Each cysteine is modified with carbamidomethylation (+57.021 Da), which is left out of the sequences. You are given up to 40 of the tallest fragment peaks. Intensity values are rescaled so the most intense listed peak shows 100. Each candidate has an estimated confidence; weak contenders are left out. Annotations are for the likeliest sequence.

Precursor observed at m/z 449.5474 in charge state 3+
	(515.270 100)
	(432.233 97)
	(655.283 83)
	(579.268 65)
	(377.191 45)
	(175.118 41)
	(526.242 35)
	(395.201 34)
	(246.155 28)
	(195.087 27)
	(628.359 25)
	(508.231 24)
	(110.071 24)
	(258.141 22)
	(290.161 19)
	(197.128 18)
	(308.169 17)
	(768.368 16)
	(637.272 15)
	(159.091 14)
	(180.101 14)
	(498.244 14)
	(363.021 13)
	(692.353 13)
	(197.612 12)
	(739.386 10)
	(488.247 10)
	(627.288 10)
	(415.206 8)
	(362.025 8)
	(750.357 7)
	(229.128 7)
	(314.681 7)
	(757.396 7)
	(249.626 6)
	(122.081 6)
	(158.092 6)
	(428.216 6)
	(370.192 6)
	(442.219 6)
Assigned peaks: {"175.118": "y1+ +R", "246.155": "y2+ +A", "432.233": "y3+ +W", "579.268": "y4+ +M(ox)", "692.353": "y5+ +I", "195.087": "b2+ +HG", "308.169": "b3+ +L", "395.201": "b4+ +S", "526.242": "b5+ +M", "655.283": "b6+ +E", "768.368": "b7+ +I", "158.092": "y1-NH3+", "229.128": "y2-NH3+", "415.206": "y3-NH3+", "515.270": "y4-CH4SO+", "757.396": "y6-CH4SO+", "290.161": "b3-H2O+", "377.191": "b4-H2O+", "508.231": "b5-H2O+", "637.272": "b6-H2O+", "750.357": "b7-H2O+", "498.244": "a5+", "627.288": "a6+", "428.216": "precursor-CH4SO+++", "110.071": "H immonium", "159.091": "W immonium"}
ID: HGLSMEIM(ox)WAR
Assignment confidence: 99%
Modifications: oxidation on M8; Chemical formula: C58H91N17O16S2; Mass error: -5.0 ppm; Matched intensity: 82%; Bonds covered: 9 of 10; Taxon: Homo sapiens

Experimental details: Sampled organism(s): Homo sapiens. The digesting enzyme was trypsin. MS/MS fragmentation: HCD.